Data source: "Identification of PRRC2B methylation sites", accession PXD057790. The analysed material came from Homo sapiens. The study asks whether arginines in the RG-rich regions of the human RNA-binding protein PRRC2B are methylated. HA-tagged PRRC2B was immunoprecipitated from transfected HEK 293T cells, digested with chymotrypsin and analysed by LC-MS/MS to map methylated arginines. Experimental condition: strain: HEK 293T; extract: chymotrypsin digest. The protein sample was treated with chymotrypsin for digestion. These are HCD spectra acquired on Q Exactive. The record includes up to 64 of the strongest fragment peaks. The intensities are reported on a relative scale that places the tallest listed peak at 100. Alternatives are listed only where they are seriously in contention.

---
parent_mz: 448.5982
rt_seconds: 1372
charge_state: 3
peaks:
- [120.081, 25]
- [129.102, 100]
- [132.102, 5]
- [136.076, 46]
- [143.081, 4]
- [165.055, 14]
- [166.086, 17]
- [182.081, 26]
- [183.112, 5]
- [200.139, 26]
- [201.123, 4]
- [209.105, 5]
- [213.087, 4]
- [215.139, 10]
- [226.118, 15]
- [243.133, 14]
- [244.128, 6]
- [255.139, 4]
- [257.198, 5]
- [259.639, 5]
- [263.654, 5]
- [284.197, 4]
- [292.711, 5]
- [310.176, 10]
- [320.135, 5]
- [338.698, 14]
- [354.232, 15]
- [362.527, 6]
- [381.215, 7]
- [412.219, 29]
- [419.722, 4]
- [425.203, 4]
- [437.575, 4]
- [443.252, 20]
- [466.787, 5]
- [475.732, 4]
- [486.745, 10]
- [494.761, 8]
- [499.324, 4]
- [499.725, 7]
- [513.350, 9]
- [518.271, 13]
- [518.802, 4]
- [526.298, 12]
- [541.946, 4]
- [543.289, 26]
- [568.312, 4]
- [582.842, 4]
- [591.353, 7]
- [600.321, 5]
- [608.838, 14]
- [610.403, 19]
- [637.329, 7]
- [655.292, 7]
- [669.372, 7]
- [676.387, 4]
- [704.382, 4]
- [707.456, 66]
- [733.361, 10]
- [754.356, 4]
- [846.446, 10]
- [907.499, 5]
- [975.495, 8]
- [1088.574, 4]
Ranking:
1. KAPDPQPPPRKL (prob. 0.99)
Modified residues: none | Formula: C61H102N18O16 | Calculated monoisotopic mass: 1342.7721 Da | Mass error: +0.5 ppm | Source protein: Protein PRRC2B (PRRC2B, Q5JSZ5) | Species: Homo sapiens | Residues the ladder does not order: K1-A2, P3-D4, P9-K11
Fragment ions:
* 132.102 = y1
* 183.112 = b2-NH3
* 200.139 = b2
* 255.139 = b5^2
* 354.232 = y6^2
* 412.219 = b4
* 466.787 = y8^2
* 513.350 = y4
* 610.403 = y5
* 637.329 = b6
* 707.456 = y6